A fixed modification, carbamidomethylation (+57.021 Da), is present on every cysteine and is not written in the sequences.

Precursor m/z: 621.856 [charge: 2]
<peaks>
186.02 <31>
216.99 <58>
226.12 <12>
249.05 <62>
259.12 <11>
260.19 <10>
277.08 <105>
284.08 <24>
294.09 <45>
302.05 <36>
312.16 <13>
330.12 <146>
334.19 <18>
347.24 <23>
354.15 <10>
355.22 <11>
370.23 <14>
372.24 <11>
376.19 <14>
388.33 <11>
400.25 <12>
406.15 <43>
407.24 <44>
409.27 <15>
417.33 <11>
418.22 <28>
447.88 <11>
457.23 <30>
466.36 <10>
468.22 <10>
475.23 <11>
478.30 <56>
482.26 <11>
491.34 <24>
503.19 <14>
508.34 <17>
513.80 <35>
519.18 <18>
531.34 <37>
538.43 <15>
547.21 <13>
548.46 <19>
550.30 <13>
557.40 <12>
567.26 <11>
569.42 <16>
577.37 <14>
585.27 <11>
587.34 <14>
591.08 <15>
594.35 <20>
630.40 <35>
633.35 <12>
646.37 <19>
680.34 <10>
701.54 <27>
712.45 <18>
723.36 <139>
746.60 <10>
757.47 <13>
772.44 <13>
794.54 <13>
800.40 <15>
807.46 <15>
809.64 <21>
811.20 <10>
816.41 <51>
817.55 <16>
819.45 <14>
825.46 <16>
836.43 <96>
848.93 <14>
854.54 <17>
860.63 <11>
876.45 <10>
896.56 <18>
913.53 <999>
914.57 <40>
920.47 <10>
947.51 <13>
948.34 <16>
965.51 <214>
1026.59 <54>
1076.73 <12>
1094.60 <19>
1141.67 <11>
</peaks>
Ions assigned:
347.24  y3
418.22  y4
531.34  y5
630.40  y6
701.54  y7
816.41  y8
913.53  y9
457.23  y9++
1026.59  y10
513.80  y10++
216.99  b2
330.12  b3
965.51  b10-H2O
302.05  a3
817.55  y8 isotope
914.57  y9 isotope
Possible peptides:
1. TDIPDAVIASLK, 0.99
Formula: C55H95N13O19
Monoisotopic mass: 1241.6867 Da
Matched intensity: 55%
Bond coverage: 8 of 11
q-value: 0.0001
Precursor neutral mass: 1241.697 Da
Order taken from the database: T1-D2, S10-K12

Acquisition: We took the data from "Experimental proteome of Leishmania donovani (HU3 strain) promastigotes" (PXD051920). The sample was sourced from Leishmania donovani. Experimental condition: strain: HU3; material: promastigote cells; time: mid-logarithmic growth phase; medium: RPMI with 10% fetal bovine serum and hemin. Enzyme: trypsin. Instrument | LTQ Orbitrap Velos. Fragment m/z values are accurate only to about 0.5.